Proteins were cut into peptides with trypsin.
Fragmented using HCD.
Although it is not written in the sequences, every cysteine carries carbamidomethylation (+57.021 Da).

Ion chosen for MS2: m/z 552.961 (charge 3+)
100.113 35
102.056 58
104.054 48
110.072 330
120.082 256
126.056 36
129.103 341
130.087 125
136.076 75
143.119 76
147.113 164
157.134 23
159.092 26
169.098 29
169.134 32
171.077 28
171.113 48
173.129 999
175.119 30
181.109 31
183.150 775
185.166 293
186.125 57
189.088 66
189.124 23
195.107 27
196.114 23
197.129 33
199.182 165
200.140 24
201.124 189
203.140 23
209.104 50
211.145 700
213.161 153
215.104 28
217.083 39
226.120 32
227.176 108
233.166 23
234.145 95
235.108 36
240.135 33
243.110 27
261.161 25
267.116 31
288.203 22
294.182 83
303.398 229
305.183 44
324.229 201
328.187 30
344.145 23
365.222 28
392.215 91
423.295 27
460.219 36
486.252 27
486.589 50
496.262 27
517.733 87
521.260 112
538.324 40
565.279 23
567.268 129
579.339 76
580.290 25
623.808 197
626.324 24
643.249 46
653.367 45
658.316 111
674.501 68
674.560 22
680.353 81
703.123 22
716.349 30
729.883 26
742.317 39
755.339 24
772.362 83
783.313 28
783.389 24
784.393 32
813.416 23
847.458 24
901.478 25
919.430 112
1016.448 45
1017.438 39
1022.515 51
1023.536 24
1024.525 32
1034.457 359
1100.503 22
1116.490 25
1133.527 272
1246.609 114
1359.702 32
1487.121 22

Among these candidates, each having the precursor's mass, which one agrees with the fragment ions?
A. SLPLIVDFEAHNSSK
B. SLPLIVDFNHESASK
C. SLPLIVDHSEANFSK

B fits best. The b and y ion matches total 14 for A, 18 for B and 13 for C.

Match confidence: 99%
Assignments: 102.056 is imm. E, 110.072 is imm. H, 120.082 is imm. F, 129.103 is y1-H2O, 130.087 is y1-NH3, 147.113 is y1, 173.129 is a2, 183.150 is internal LP-CO, 185.166 is internal IV-CO, 189.088 is internal ES-CO, 199.182 is internal LI-CO, 201.124 is b2, 211.145 is internal LP, 213.161 is internal IV, 215.104 is internal VD, 217.083 is internal ES, 227.176 is internal LI, 234.145 is y2, 305.183 is y3, 324.229 is internal LPL, 328.187 is internal IVD, 392.215 is y4, 423.295 is internal PLIV, 460.219 is y8²⁺, 486.252 is y13³⁺, 517.733 is y9²⁺, 521.260 is y5, 538.324 is internal PLIVD, 567.268 is y10²⁺, 623.808 is y11²⁺, 658.316 is y6, 680.353 is y12²⁺, 755.339 is y7-NH3, 772.362 is y7, 919.430 is y8, 1016.448 is y9-H2O, 1017.438 is y9-NH3, 1034.457 is y9, 1116.490 is y10-NH3, 1133.527 is y10, 1246.609 is y11, 1359.702 is y12